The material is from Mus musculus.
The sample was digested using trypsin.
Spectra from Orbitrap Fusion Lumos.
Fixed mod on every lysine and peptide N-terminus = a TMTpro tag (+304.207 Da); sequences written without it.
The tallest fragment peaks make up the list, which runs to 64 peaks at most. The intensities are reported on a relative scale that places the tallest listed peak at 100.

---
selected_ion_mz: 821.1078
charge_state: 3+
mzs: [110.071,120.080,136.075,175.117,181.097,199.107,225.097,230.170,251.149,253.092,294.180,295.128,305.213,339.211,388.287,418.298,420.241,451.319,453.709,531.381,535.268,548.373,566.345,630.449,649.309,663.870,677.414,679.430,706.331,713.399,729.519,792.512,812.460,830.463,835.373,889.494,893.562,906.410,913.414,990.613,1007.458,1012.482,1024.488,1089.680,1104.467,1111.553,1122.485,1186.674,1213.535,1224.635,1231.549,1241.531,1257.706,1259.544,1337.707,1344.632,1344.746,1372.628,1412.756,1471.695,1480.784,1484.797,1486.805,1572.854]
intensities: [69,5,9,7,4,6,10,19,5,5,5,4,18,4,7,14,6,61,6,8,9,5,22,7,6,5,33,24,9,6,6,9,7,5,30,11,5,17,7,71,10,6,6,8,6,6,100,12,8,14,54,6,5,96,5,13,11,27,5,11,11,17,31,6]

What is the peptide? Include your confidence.
DDNGEATDHLVPTILDK, 99%

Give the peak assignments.
451.32 -> y1, 566.35 -> y2, 679.43 -> y3, 792.51 -> y4, 893.56 -> y5, 990.61 -> y6, 1089.68 -> y7, 420.24 -> b1, 535.27 -> b2, 649.31 -> b3, 706.33 -> b4, 835.37 -> b5, 906.41 -> b6, 1007.46 -> b7, 1122.49 -> b8, 1259.54 -> b9, 1372.63 -> b10, 1471.70 -> b11, 1104.47 -> b8-18, 1241.53 -> b9-18, 1231.55 -> a9, 1344.63 -> a10, 181.10 -> int. PT-18, 199.11 -> int. PT, 225.10 -> int. DH-28, 251.15 -> int. HL, 253.09 -> int. DH, 110.07 -> immonium H, 305.21 -> tag ion

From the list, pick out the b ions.
b1, b2, b3, b4, b5, b6, b7, b8, b9, b10 and b11.

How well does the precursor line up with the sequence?
By calculation the m/z is 821.1071, which means an error of +0.9 ppm.

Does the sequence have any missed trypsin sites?
Missed sites: 0.